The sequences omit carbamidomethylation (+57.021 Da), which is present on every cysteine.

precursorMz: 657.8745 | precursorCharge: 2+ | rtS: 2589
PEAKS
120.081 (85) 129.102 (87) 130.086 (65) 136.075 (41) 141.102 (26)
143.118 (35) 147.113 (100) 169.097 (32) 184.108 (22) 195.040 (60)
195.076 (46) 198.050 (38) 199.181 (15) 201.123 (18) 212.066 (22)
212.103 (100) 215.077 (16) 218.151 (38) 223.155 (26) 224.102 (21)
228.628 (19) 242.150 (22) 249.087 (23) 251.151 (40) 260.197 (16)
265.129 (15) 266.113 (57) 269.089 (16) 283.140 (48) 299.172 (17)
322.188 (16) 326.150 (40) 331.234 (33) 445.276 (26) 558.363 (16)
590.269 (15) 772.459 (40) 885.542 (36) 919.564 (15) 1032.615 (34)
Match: NPAFLDVINAIK
Match confidence: 99%
Modifications: none
Bond coverage: 9 of 11
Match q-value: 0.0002
Observed mass: 1313.734 Da
Residues whose order the peaks leave open: N1-P2, D6-V7
Fragment ions:
212.103 b2
147.113 y1
129.102 y1-H2O
120.081 imm. F
130.086 y1-NH3
266.113 b3-NH3
283.140 b3
195.076 b2-NH3
772.459 y7
885.542 y8
1032.615 y9
331.234 y3
169.097 int. PA
141.102 int. PA-CO
445.276 y4
184.108 a2
299.172 int. INA
558.363 y5
260.197 y2
265.129 b3-H2O

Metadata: Peptides were produced with trypsin as the protease. Acquisition details: instrument Q Exactive HF, fragmentation HCD.